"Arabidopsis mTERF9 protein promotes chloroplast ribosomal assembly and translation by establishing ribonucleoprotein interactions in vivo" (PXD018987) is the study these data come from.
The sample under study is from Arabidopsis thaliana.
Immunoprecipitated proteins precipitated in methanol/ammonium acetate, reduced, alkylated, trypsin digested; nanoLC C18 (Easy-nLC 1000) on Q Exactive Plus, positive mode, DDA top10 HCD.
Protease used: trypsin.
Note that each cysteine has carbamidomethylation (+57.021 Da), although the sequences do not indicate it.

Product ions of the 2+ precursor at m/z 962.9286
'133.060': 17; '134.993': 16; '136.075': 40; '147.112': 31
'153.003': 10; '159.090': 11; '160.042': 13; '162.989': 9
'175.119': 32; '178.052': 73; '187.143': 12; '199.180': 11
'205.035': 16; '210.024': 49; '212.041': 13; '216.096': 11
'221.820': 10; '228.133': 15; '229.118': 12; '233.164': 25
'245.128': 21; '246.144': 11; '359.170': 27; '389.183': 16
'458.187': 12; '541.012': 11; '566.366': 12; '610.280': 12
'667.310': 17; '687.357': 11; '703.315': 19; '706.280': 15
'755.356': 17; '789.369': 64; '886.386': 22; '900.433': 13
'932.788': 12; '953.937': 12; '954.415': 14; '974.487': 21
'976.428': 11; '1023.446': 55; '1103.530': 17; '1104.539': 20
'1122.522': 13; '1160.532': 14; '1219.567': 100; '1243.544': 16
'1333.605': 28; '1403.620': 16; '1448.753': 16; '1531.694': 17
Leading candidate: MTDPFNPVHMMSFSGAR
P(correct): 0.99
Calculated mass: 1923.8430 Da
Error: -0.2 ppm
Intensity explained: 40%
Source protein: DNA-directed RNA polymerase subunit beta'' (rpoC2, P56764)
Taxon: Arabidopsis thaliana
Neutral mass: 1923.843 Da
Residues whose order the peaks leave open: M1-D3, P4-F5, M11-A16
Explained peaks:
'133.060': 17 "?"; '134.993': 16 "?"; '136.075': 40 "?"; '147.112': 31 "?"
'153.003': 10 "?"; '159.090': 11 "?"; '160.042': 13 "?"; '162.989': 9 "?"
'175.119': 32 "y1"; '178.052': 73 "?"; '187.143': 12 "?"; '199.180': 11 "?"
'205.035': 16 "?"; '210.024': 49 "?"; '212.041': 13 "?"; '216.096': 11 "int(SGA)"
'221.820': 10 "?"; '228.133': 15 "?"; '229.118': 12 "?"; '233.164': 25 "?"
'245.128': 21 "?"; '246.144': 11 "?"; '359.170': 27 "int(PFN)"; '389.183': 16 "?"
'458.187': 12 "?"; '541.012': 11 "?"; '566.366': 12 "?"; '610.280': 12 "y11++"
'667.310': 17 "y12++"; '687.357': 11 "?"; '703.315': 19 "?"; '706.280': 15 "b6"
'755.356': 17 "y7"; '789.369': 64 "y14++"; '886.386': 22 "y8"; '900.433': 13 "?"
'932.788': 12 "?"; '953.937': 12 "precursor-H2O++"; '954.415': 14 "precursor-NH3++"; '974.487': 21 "?"
'976.428': 11 "?"; '1023.446': 55 "y9"; '1103.530': 17 "?"; '1104.539': 20 "?"
'1122.522': 13 "y10"; '1160.532': 14 "?"; '1219.567': 100 "y11"; '1243.544': 16 "?"
'1333.605': 28 "y12"; '1403.620': 16 "?"; '1448.753': 16 "?"; '1531.694': 17 "?"